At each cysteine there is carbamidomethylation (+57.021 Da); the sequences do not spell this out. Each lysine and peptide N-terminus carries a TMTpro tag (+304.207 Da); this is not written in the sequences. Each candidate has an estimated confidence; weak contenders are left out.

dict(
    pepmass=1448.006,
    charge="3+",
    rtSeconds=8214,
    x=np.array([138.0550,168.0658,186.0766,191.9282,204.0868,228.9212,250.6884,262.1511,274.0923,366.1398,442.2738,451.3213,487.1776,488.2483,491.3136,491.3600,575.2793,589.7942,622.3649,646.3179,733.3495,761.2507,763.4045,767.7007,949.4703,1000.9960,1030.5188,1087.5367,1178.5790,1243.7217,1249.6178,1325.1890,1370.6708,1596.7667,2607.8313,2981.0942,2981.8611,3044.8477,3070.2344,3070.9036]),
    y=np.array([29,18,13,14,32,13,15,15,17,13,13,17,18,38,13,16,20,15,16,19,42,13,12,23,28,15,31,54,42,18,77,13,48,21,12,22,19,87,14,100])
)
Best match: HSSFADTGAAPSALS(ph)PESPVLATS(ph)PEPWGPSLSASPESR
ID confidence: 0.25
Other candidates: HSSFADTGAAPSALS(ph)PES(ph)PVLATSPEPWGPSLSASPESR (confidence 0.20); HSSFADTGAAPSALSPES(ph)PVLATS(ph)PEPWGPSLSASPESR (confidence 0.20); HSSFADTGAAPS(ph)ALSPESPVLATS(ph)PEPWGPSLSASPESR (confidence 0.05)
Neutral mass: 4340.996 Da
Ions assigned, taking the likeliest candidate: 262.1511 = y2 +SR, 488.2483 = y4 +PE, 575.2793 = y5 +S, 646.3179 = y6 +A, 733.3495 = y7 +S, 1030.5188 = y10 +PSL, 1087.5367 = y11 +G, 1370.6708 = y13 +PW, 1596.7667 = y15 +PE, 442.2738 = b1 +H, 763.4045 = b4 +SSF, 949.4703 = b6 +AD, 1178.5790 = b9 +TGA, 589.7942 = b9 2+, 1249.6178 = b10 +A

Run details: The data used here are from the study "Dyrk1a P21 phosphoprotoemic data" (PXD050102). Biological source: Mus musculus. Sample details: material: whole brain; time: postnatal day 21; extract: phosphopeptide immunoaffinity enrichment. Enzyme used for proteolysis: trypsin. Instrument: Orbitrap Fusion (fragmentation by HCD).